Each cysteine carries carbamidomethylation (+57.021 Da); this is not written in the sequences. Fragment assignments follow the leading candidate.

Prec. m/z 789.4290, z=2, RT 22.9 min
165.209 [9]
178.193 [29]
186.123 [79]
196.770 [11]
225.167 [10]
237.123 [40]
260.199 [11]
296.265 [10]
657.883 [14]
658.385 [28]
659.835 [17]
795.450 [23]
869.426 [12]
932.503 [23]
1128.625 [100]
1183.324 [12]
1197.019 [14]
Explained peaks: 260.199 (y2); 658.385 (y6); 795.450 (y7); 932.503 (y8); 1128.625 (y10); 659.835 (b12++); 237.123 (a2); 186.123 (internal-GK)
Peptide call: TYGKPVHHGVNQLK (90%)
Modifications: none; Error: -2.5 ppm; Share of listed intensity explained: 73%; Cleavages seen: 5 of 13; Taxon: Homo sapiens; Specificity: one end was not made by the enzyme; Order not fixed by the main ion series: T1-K4, P5-V6, G9-Q12, L13-K14

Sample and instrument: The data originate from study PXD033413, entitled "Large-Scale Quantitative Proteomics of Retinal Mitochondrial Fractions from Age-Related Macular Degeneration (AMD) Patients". The biological material was derived from Homo sapiens. The protein sample was treated with trypsin for digestion. Run on Orbitrap Fusion Lumos.